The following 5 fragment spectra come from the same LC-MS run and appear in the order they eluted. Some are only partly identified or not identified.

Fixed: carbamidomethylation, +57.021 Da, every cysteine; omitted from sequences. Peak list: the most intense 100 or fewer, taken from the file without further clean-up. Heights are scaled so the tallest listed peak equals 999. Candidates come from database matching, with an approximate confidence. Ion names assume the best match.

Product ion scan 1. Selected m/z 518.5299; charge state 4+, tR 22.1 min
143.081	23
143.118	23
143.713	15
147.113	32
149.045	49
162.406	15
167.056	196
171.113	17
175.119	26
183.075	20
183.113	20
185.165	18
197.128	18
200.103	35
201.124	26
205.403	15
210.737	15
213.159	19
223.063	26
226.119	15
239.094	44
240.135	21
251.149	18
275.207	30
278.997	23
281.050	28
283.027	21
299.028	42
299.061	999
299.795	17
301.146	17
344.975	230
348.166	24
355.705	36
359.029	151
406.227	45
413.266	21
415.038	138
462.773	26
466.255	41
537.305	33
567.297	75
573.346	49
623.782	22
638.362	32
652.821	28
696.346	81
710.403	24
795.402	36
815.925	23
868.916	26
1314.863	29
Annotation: 175.119 y1 +R, 573.346 y5, 710.403 y6 +H, 355.705 y6^2, 406.227 y7^2 +T, 462.773 y8^2 +L, 240.135 b4^2, 348.166 b3-18, 201.124 a2
Rank 1: EVHLDKNYFLTHAQKAR at M+1 (probable)
Order not shown by the fragments: E1-L4, D5-F9, A13-A16

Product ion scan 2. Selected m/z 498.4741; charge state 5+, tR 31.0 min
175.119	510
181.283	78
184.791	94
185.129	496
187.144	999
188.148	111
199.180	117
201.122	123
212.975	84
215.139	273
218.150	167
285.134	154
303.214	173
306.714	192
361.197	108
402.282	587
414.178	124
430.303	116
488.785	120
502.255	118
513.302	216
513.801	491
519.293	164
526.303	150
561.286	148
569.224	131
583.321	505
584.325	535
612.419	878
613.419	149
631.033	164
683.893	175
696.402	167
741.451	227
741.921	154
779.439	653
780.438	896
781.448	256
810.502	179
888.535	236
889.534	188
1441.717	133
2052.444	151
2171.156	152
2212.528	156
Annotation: 175.119 y1 +R, 303.214 y2 +K, 402.282 y3 +V, 612.419 y5 +PL, 306.714 y5^2, 741.451 y6 +E, 888.535 y7 +F, 513.302 y8^2 +H, 683.893 y11^2 +LEV, 561.286 b10^2, 414.178 internal-HFE, 513.801 y8^2+i, 613.419 y5+i, 889.534 y7+i
Rank 1: KISQEHSPVDLEVHFEPLVKR at M+1 (probable)
Order not shown by the fragments: K1-D10, L11-V13, P17-L18

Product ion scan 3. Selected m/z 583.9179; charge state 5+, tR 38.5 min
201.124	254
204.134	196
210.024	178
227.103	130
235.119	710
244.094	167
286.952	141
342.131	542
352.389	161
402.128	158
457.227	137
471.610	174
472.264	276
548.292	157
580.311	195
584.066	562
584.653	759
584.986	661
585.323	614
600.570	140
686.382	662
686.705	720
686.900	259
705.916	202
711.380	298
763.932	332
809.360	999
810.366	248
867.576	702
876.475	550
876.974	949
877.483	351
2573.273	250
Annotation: 204.134 y2 +GK, 867.576 y8, 705.916 y12^2, 876.475 y15^2 +PED, 580.311 precursor-17^5, 876.974 y15^2+i, 877.483 y15^2+2i
Rank 1: LKPHLMSQDIPEDWDKNPVRVLVGK at M+1 (uncertain)

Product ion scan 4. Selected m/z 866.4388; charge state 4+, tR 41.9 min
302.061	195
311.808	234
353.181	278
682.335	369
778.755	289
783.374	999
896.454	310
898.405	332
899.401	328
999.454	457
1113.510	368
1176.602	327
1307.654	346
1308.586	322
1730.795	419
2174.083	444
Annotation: 682.335 y5, 783.374 y6 +T, 898.405 y7 +D, 999.454 y8 +T, 1113.510 y9 +N, 899.401 y7+i
Rank 1: SSPSSVPVPAPKERYPIAGVIDTNTDTCFSIR at M+1 (uncertain)

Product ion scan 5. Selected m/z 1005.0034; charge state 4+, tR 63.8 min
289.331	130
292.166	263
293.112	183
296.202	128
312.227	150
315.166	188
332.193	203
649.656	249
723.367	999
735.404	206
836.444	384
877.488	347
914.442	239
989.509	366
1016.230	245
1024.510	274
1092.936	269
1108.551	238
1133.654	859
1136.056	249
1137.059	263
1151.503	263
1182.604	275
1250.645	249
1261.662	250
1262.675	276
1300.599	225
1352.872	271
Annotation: 332.193 y3 +QGK, 723.367 y6 +YEV, 836.444 y7 +L, 1024.510 y9 +GM, 877.488 b7, 315.166 y3-17
Rank 1: MIIYKDIITGDELFTEVYKITEVCDGMLYEVQGK at M+3 (uncertain)

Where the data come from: Taxon: Salmo salar. Conditions of this sample: material: skin mucus; time: 7 weeks of feeding. Digestion protease: trypsin. Spectra from Q Exactive, fragmentation method HCD.